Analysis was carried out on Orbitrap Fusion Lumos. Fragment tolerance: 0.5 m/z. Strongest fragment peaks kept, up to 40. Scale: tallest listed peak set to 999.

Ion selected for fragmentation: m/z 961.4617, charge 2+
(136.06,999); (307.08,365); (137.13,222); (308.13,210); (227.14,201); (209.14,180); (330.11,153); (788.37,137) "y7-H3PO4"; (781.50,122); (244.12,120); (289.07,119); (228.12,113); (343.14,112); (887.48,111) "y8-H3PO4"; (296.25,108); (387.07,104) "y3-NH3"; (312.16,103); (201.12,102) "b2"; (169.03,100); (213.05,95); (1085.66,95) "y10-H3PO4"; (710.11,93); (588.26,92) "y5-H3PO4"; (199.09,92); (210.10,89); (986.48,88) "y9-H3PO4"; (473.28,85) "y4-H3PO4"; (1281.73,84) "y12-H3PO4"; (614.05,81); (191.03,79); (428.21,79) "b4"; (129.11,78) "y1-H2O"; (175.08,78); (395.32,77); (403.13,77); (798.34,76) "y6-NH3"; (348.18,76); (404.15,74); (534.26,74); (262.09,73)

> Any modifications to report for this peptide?
Yes, the peptide has phosphorylation on S14.

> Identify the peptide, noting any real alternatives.
LSVQDPVVVVAEDS[Phospho]QEK - high, 99%

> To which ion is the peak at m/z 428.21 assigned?
That peak, m/z 428.21, is b4: the first 4 residues (LSVQ), charge 1+.